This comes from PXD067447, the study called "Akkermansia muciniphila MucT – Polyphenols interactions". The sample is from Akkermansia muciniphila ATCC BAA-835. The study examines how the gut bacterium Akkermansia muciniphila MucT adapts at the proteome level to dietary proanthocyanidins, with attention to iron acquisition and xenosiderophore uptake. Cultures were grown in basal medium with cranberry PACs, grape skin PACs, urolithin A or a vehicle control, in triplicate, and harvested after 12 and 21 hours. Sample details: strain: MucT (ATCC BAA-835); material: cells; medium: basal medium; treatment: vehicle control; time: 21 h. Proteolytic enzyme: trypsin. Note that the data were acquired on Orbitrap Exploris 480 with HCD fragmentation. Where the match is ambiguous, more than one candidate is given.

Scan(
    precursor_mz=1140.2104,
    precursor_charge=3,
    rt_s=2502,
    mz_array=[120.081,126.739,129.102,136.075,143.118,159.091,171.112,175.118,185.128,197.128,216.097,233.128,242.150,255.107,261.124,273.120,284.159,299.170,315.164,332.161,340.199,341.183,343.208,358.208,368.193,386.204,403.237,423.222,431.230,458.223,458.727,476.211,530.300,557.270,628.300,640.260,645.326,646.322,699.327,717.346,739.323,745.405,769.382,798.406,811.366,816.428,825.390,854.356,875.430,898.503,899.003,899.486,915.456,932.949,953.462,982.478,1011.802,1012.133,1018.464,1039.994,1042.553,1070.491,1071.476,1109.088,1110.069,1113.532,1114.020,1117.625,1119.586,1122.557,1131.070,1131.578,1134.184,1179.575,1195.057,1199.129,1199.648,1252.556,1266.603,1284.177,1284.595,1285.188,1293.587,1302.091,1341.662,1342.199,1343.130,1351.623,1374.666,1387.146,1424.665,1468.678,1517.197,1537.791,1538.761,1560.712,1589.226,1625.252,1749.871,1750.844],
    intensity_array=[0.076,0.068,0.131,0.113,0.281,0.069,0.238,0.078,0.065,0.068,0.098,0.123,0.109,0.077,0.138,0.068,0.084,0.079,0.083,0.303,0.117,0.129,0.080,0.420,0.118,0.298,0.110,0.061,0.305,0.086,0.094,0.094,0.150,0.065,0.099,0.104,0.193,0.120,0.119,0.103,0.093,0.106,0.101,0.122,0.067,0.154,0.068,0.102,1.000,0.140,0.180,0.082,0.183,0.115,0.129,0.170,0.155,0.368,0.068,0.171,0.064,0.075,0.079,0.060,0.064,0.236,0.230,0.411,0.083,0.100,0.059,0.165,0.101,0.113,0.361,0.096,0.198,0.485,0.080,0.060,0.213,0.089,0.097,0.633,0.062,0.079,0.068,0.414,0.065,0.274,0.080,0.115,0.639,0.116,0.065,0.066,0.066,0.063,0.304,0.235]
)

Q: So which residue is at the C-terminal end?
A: K, that is, lysine.

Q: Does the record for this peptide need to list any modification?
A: No, none to report.

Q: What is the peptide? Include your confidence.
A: GLAGSPYAVVDYFDVDPDLASSPEKRMDEFK
Probability correct: 99%
Close rivals: none found

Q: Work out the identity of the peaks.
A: 423.22 (y3) | 825.39 (y6) | 1179.58 (y9) | 1266.60 (y10) | 1424.67 (y12) | 1537.79 (y13) | 769.38 (y13^2) | 1749.87 (y15) | 875.43 (y15^2) | 932.95 (y16^2) | 982.48 (y17^2) | 1039.99 (y18^2) | 1113.53 (y19^2) | 1195.06 (y20^2) | 1252.56 (y21^2) | 1302.09 (y22^2) | 1351.62 (y23^2) | 1387.15 (y24^2) | 1468.68 (y25^2) | 1517.20 (y26^2) | 1560.71 (y27^2) | 1589.23 (y28^2) | 171.11 (b2) | 242.15 (b3) | 299.17 (b4) | 386.20 (b5) | 646.32 (b7) | 717.35 (b8) | 816.43 (b9) | 129.10 (y1-H2O) | 1293.59 (y22-NH3^2) | 1343.13 (y23-NH3^2) | 368.19 (b5-H2O) | 628.30 (b7-H2O) | 798.41 (b9-H2O) | 143.12 (a2) | 358.21 (a5) | 1134.18 (parent-H2O^3) | 185.13 (internal-LA) | 216.10 (internal-AGS) | 233.13 (internal-PY-CO) | 261.12 (internal-PY) | 332.16 (internal-PYA) | 120.08 (F immonium) | 136.08 (Y immonium)